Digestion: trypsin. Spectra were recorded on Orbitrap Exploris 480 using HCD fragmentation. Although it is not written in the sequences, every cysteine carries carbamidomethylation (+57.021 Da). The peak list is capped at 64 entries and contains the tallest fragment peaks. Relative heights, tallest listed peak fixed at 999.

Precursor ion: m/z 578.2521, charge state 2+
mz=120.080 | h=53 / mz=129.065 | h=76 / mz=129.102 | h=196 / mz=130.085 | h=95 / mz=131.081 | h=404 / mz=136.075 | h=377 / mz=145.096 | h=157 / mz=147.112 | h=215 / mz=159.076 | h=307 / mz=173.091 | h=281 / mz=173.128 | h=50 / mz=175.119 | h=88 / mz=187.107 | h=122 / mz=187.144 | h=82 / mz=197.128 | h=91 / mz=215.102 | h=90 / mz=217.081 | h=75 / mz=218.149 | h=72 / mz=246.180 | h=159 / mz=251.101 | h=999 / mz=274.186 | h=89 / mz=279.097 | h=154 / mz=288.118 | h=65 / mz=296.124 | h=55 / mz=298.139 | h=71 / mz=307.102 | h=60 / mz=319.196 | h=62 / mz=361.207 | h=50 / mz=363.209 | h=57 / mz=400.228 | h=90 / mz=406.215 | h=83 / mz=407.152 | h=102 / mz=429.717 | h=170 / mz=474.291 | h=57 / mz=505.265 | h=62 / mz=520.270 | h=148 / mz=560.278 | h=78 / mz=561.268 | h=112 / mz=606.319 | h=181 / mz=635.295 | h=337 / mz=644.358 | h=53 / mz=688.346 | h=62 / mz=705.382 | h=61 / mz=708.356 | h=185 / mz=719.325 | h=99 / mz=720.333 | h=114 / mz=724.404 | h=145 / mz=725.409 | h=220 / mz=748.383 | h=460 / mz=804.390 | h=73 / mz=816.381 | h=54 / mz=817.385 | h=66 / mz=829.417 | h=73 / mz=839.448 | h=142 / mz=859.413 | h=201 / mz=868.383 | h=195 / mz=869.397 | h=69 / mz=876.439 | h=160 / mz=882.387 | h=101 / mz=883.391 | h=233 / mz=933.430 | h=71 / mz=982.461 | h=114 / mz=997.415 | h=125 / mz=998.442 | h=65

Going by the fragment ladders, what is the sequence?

Charge 2+ and m/z 578.2521 put the neutral mass of the precursor at 1154.490 Da.

For the y series, read from the C-terminus and start from water plus a proton (19.018):
y1 147.112: +128.094 = K
y2 246.180: +99.068 = V
y3 361.207: +115.027 = D
y4 474.291: +113.084 = L/I
y6 708.356: +234.065 = tentatively M(+15.99) + S, order unknown
y7 868.383: +160.027 = C(+57.02)
How far from the last y ion to MH+? 287.11 = tentatively T + W, order unknown

b series, read from the N-terminus, beginning at a proton (1.007):
b2 159.076: +158.069 = tentatively A + S, or G + T, order unknown
b3 288.118: +129.042 = E

Putting the steps together: [gap 158.069]EC[gap 234.065]LDVK. This is not a full sequence. L stands for leucine or isoleucine, which have the same mass.

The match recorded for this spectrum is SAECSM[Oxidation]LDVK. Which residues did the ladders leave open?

SA weighs 158.069, for the gap of 158.069.
SM[Oxidation] weighs 234.067, for the gap of 234.065.
The whole peptide comes to 1154.495 Da, against 1154.490 measured.

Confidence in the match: 99%
Peak annotations:
  131.081 a2+
  159.076 b2+
  147.112 y1+
  129.102 y1-H2O+
  868.383 y7+
  708.356 y6+
  246.180 y2+
  130.085 y1-NH3+
  804.390 y7-CH4SO+
  933.430 y8-CH4SO+
  288.118 b3+
  474.291 y4+
  644.358 y6-CH4SO+
  361.207 y3+